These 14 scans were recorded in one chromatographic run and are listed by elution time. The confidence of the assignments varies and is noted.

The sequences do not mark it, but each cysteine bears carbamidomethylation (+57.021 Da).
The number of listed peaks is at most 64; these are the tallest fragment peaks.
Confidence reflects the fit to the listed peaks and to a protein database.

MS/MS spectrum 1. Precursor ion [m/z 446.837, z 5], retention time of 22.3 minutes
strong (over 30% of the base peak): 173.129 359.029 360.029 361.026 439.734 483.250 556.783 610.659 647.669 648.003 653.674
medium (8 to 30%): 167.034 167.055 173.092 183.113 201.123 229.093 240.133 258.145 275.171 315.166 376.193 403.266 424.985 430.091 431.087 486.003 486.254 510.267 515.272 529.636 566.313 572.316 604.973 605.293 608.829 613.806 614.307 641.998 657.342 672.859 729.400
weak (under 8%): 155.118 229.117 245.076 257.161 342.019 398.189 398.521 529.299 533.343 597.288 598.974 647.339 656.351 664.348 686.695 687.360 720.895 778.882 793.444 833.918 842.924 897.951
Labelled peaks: 240.133 b2-H2O+; 258.145 b2+; 486.254 b4+; 566.313 y9++; 597.288 b5-H2O+; 610.659 b16+++
Possible identities:
1) KELDESVLGQTGPYRRPER (confidence 0.60)
2) other (confidence 0.40)
Observed mass: 2229.149 Da

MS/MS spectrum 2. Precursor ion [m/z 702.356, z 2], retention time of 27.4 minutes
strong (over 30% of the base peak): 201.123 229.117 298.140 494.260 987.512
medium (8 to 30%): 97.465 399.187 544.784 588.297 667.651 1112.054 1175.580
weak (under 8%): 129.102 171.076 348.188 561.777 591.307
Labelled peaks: 129.102 y1-H2O+; 201.123 a2+; 229.117 b2+; 298.140 b3-H2O+; 348.188 y4+; 399.187 b4-H2O+; 494.260 y10++; 544.784 y11++; 588.297 y12++; 591.307 y6+; 987.512 y10+; 1175.580 y12+
Possible identities:
1) DLSTPGLEKDSGGK (confidence 0.90)
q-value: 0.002 | Observed mass: 1402.697 Da

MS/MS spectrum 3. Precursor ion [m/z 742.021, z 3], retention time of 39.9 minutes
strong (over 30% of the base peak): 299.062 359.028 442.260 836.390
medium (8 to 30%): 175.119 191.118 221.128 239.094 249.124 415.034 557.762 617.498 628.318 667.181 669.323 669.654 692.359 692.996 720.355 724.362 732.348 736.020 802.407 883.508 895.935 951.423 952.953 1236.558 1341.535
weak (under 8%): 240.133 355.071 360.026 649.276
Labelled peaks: 175.119 y1+; 191.118 a2+; 442.260 y7++; 628.318 y10++; 669.323 y17+++; 669.654 y17+++ M+1; 692.359 y11++; 692.996 y18+++; 736.020 parent-H2O+++; 802.407 y13++; 883.508 y7+; 951.423 b9-H2O+; 952.953 y16++; 1341.535 b12+
Possible identities:
1) FATDGEGYKPCDPQVIRDR (confidence 0.90)
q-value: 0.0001 | Observed mass: 2223.041 Da

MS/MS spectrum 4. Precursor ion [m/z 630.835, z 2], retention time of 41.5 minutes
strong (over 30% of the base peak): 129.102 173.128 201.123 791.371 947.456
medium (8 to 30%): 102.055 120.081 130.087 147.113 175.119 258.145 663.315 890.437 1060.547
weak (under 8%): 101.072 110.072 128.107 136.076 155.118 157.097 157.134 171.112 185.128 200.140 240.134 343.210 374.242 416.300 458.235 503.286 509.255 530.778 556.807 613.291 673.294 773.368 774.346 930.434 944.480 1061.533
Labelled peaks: 101.072 imm Q; 102.055 imm E; 129.102 y1-H2O+; 130.087 y1-NH3+; 147.113 y1+; 157.097 GV internal; 171.112 LG internal; 173.128 a2+; 201.123 b2+; 258.145 y2-NH3+; 374.242 y3+; 503.286 y4+; 530.778 y9++; 663.315 y5+; 773.368 y6-H2O+; 774.346 y6-NH3+; 791.371 y6+; 890.437 y7+; 930.434 y8-NH3+; 947.456 y8+; 1060.547 y9+
Possible identities:
1) SILGVQCEVQK (confidence 0.99)
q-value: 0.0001 | Observed mass: 1259.655 Da

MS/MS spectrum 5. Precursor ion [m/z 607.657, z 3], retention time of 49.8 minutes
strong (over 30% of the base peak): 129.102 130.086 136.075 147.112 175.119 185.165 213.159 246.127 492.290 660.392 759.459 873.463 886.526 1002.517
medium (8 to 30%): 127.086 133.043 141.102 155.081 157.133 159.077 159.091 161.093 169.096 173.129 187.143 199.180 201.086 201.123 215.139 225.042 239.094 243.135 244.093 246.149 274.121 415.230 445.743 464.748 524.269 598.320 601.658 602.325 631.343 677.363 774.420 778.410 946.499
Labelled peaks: 129.102 y1-H2O+; 130.086 y1-NH3+; 133.043 a1+; 147.112 y1+; 246.127 a2+; 274.121 b2+; 464.748 y10-H2O++; 524.269 b4+; 677.363 y7+; 778.410 y8+; 946.499 y10+
Possible identities:
1) CIIHLHTPATAAVSAMK (confidence 0.90)
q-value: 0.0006 | Observed mass: 1819.949 Da

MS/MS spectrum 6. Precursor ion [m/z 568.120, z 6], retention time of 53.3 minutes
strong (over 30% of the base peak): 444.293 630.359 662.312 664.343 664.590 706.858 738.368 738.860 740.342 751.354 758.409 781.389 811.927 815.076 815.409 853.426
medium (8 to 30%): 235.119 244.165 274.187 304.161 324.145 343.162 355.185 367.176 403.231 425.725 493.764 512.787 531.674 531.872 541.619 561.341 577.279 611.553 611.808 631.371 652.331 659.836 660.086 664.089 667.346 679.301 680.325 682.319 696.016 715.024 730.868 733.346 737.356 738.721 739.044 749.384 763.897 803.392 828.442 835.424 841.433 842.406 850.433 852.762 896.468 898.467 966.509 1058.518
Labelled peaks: 274.187 y2+; 367.176 b7-H2O++; 444.293 y4+; 541.619 y16+++; 630.359 y6+; 662.312 b6-H2O+; 680.325 b6+; 733.346 b7-H2O+; 738.368 y22+++; 751.354 b7+; 758.409 y8+; 781.389 y23+++; 811.927 y16++; 815.076 y24+++; 815.409 y24+++ M+1; 852.762 y25+++; 1058.518 y11+
Possible identities:
1) APHWTSAPLTEASAHSHPPEIKDQGGAGEGLVR (confidence 0.90)
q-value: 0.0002 | Observed mass: 3402.676 Da

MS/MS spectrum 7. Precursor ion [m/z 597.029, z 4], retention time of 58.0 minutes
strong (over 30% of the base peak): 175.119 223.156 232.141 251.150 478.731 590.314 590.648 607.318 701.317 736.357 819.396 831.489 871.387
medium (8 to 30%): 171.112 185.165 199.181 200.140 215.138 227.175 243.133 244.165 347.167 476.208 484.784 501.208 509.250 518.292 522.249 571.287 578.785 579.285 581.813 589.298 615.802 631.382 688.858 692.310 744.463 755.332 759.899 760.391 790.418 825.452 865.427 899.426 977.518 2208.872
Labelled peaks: 175.119 y1+; 232.141 y2+; 347.167 y3+; 476.208 y4+; 501.208 b5+; 571.287 y5-H2O+; 589.298 y5+; 692.310 y12-H2O++; 701.317 y12++; 736.357 y6+; 871.387 b8+; 899.426 y7+
Possible identities:
1) GDGRDLQELGDSDKYFIEDGR (confidence 0.99)
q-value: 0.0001 | Observed mass: 2384.087 Da
Likely interfering peptide: HLEINPDHSIIETLR (3+), giving 251.150 b2+; 518.292 y4+; 607.318 b5+; 631.382 y5+; 744.463 y6+; 819.396 b7+; 831.489 y7+

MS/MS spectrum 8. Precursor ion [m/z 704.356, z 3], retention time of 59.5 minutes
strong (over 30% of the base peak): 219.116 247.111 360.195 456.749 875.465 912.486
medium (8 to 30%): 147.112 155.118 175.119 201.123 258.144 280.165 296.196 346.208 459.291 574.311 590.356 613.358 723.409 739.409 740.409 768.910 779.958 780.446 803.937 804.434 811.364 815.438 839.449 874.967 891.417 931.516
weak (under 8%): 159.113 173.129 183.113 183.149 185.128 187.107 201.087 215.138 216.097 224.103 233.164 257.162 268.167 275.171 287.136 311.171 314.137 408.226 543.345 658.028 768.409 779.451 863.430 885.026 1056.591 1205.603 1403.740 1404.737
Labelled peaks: 159.113 a2+; 175.119 y1+; 187.107 b2+; 257.162 y2-NH3+; 258.144 b3+; 408.226 y7++; 456.749 y8++; 815.438 y7+; 912.486 y8+
Possible identities:
1) SVATGPM(ox)TPQAAAPPAFPEVR (confidence 0.90)
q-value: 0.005 | Observed mass: 2110.046 Da

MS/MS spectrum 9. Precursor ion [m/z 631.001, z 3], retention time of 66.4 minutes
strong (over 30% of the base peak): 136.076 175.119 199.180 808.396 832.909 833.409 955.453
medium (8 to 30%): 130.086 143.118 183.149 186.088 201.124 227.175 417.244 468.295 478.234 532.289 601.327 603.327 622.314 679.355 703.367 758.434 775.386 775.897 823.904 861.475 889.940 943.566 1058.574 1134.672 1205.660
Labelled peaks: 175.119 y1+; 199.180 a2+; 227.175 b2+; 417.244 y3+; 603.327 y10++; 703.367 y12++; 758.434 y6+; 775.386 y14++; 823.904 y15-H2O++; 832.909 y15++; 833.409 b8+; 943.566 y8+; 1058.574 y9+; 1205.660 y10+
Possible identities:
1) LLDGSAEFDGKELVLER (confidence 0.99)
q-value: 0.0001 | Observed mass: 1889.981 Da

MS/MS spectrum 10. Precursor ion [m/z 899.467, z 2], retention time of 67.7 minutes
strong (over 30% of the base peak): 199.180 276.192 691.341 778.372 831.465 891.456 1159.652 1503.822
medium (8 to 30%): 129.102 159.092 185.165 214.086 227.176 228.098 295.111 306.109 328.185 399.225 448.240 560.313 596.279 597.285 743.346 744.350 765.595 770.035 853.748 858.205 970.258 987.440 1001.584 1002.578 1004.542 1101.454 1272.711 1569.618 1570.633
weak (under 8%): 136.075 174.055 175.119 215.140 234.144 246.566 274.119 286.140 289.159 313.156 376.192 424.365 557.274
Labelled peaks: 175.119 y1+; 295.111 b2+; 560.313 y5+; 831.465 y8+; 1001.584 y10+; 1002.578 y10+ M+1; 1159.652 y12+; 1272.711 y13+; 1503.822 y16+
Possible identities:
1) FM(ox)GSSLGTGLGTLGNTIR (confidence 0.90)
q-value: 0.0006 | Observed mass: 1796.919 Da

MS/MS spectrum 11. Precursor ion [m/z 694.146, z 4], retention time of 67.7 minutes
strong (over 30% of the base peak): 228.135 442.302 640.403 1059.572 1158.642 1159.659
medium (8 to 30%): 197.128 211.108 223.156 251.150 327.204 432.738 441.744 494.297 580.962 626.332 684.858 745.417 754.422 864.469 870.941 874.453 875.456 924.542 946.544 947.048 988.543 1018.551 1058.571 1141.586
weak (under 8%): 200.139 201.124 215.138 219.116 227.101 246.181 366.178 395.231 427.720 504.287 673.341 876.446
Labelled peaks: 223.156 a2+; 246.181 y2+; 251.150 b2+; 366.178 b3+; 395.231 VPTP internal; 432.738 b7-H2O++; 441.744 b7++; 442.302 y4+; 494.297 PTPVV internal; 626.332 b5+; 640.403 y6+; 754.422 b6+; 864.469 b7-H2O+; 924.542 y9+; 946.544 y18++; 1058.571 b19-H2O++
Possible identities:
1) HLDFLKQPLATQKDLTGQVPTPVVK (confidence 0.90)
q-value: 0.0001 | Observed mass: 2772.555 Da

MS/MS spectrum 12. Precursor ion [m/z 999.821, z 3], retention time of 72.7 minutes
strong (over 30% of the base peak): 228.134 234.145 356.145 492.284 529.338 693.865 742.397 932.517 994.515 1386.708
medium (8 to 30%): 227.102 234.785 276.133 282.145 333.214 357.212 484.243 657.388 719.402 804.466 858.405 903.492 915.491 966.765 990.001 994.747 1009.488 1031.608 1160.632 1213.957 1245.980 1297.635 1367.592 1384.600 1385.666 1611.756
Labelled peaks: 227.102 PE internal; 228.134 b2+; 234.145 y2+; 276.133 QF internal; 282.145 PPS internal; 333.214 y3+; 356.145 PEE internal; 492.284 PPSPL internal; 529.338 y5+; 657.388 y6+; 693.865 y12++; 719.402 b7+; 804.466 y7+; 903.492 b9+; 915.491 y8-NH3+; 932.517 y8+; 1031.608 y9+; 1160.632 y10+; 1385.666 y26++; 1386.708 y12+; 1611.756 b16+
Possible identities:
1) VQPPSPLPSSMDSNSSPEEVQFQPVVSK (confidence 0.90)
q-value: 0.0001 | Observed mass: 2996.441 Da

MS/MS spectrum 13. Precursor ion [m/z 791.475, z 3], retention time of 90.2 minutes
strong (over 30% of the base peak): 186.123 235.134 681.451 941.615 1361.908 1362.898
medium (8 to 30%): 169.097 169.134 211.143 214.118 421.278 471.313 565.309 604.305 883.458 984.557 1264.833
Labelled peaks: 186.123 a2+; 211.143 PI internal; 214.118 b2+; 421.278 PPII internal; 471.313 y8++; 681.451 y12++; 883.458 b8+; 941.615 y8+; 1264.833 y11+; 1361.908 y12+
Possible identities:
1) NVLNSQNLQPPIIPLFPVIKK (confidence 0.90)
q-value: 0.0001 | Observed mass: 2371.403 Da

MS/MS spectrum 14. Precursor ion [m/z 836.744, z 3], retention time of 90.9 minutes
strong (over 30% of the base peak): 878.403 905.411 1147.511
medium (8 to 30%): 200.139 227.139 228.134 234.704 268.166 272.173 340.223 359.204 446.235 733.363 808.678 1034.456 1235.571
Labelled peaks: 200.139 LN-CO internal; 228.134 LN internal; 268.166 b3-H2O+; 272.173 y2+; 359.204 y3+; 446.235 y4+; 733.363 y6+; 905.411 y8+; 1147.511 y10+
Possible identities:
1) LATLFGGPADTGFLNQGDTWSSPR (confidence 0.90)
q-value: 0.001 | Observed mass: 2507.210 Da

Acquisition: Organisms in this study: Homo sapiens and Mus musculus. Experimental condition: material: fetal cortex; time: third trimester; extract: postsynaptic density fraction. Protein digestion was performed with trypsin. MS/MS on Q Exactive, fragmentation by HCD.